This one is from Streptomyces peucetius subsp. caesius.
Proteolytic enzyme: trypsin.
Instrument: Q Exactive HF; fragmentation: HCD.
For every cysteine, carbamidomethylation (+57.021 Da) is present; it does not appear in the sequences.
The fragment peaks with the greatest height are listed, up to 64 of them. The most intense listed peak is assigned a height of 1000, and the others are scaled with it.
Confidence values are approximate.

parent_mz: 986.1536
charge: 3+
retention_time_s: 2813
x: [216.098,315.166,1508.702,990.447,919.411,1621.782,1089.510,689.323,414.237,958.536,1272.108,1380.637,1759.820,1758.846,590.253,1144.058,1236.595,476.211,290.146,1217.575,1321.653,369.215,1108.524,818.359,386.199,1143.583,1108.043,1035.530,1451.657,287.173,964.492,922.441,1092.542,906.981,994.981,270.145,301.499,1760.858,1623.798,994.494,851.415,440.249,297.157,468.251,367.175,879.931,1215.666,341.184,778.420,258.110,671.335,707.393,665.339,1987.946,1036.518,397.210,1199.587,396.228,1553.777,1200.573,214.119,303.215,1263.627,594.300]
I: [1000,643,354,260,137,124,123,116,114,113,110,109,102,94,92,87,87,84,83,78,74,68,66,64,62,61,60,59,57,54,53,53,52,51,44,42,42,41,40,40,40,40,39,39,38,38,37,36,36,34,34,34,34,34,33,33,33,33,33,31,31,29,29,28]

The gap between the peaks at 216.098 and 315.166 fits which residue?
The gap is 99.068, which matches valine (V), residue mass 99.068.

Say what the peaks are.
290.146 -> y2 +DR, 476.211 -> y4 +GE, 590.253 -> y5 +N, 689.323 -> y6 +V, 818.359 -> y7 +E, 919.411 -> y8 +T, 990.447 -> y9 +A, 1089.510 -> y10 +V, 1217.575 -> y11 +Q, 1380.637 -> y12 +Y, 1451.657 -> y13 +A, 1508.702 -> y14 +G, 1621.782 -> y15 +I, 1758.846 -> y16 +H, 879.931 -> y16^2, 1987.946 -> y18 +TQ, 1108.043 -> y21^2 +GGI, 1236.595 -> y24^2 +GEA, 1272.108 -> y25^2 +A, 1321.653 -> y26^2 +V, 216.098 -> b2 +TN, 315.166 -> b3 +V, 414.237 -> b4 +V, 671.335 -> b7 +AGE, 297.157 -> b3-18, 396.228 -> b4-18, 397.210 -> b4-17, 468.251 -> b5-17, 287.173 -> a3, 214.119 -> NV internal, 258.110 -> AGE internal, 367.175 -> TQH internal

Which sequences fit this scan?
TNVVAGEAGGITQHIGAYQVATEVNGEDR - confident, 99%

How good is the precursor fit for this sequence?
The calculated value is m/z 986.1514, and the resulting error is +2.3 ppm.